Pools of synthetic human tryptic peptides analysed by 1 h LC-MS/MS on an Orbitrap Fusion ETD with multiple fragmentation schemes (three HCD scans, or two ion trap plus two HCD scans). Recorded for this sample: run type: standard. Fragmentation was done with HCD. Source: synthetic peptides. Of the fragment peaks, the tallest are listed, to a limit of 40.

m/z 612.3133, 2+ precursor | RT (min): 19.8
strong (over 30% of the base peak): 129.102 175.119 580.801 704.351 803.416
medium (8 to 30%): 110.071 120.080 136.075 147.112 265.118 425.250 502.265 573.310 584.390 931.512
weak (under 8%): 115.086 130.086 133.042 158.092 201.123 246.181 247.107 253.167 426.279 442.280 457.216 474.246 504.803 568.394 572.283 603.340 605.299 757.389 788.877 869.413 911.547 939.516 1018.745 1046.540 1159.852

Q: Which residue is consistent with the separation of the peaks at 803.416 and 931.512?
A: Taking the difference yields 128.096, in agreement with lysine (K), residue mass 128.095.

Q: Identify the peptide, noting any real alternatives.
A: EYKVMVNGQR (confidence 0.99)

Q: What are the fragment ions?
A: 136.075: Y immonium, 158.092: y1-NH3, 175.119: y1, 265.118: a2, 457.216: y4-NH3, 474.246: y4, 502.265: b4-H2O, 573.310: y5, 704.351: y6, 803.416: y7, 931.512: y8

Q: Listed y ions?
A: y1, y4, y5, y6, y7 and y8.

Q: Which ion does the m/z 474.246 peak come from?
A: The peak at m/z 474.246 is y4: the last 4 residues (NGQR), charge 1+.

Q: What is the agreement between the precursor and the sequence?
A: Theoretical m/z 612.3137; mass error -0.6 ppm.